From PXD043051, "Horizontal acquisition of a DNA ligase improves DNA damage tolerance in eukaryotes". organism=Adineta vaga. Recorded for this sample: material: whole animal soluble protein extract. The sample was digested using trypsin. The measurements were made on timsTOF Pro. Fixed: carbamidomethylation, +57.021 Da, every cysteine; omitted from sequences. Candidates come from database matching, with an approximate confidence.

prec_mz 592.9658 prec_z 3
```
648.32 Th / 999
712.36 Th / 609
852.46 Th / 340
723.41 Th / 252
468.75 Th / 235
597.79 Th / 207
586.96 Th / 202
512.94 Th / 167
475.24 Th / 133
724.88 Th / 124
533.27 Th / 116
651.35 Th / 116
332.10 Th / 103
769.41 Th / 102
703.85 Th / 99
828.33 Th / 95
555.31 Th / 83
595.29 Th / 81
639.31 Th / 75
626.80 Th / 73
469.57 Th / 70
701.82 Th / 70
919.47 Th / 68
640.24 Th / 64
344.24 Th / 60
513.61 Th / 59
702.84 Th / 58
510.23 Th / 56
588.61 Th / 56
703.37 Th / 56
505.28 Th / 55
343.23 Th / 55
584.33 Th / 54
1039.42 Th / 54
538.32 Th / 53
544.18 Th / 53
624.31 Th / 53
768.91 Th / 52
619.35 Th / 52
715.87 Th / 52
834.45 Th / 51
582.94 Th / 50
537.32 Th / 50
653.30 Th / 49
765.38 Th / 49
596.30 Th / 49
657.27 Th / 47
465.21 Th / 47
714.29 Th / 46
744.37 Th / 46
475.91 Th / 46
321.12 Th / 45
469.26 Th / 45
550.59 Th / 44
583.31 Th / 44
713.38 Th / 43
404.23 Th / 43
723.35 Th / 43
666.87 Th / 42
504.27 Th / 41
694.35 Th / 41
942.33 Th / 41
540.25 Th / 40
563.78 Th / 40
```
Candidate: (-18.01)-EEIKTEEERFEISR
Conf.: 70%
Also possible: none
Observed mass: 1775.876 Da
Ion assignments: y10++ at 648.32, b6 at 712.36, y7++ at 468.75, y9++ at 597.79, precursor-H2O+++ at 586.96, y12+++ at 512.94, y11+++ at 475.24, y8++ at 533.27, y5 at 651.35, y11-NH3++ at 703.85, y10-H2O++ at 639.31, b11++ at 701.82, y7-NH3 at 919.47, y11-H2O++ at 703.37, internal IKT at 343.23, y12++ at 768.91, b5 at 583.31, y6++ at 404.23, y4 at 504.27, b6-H2O at 694.35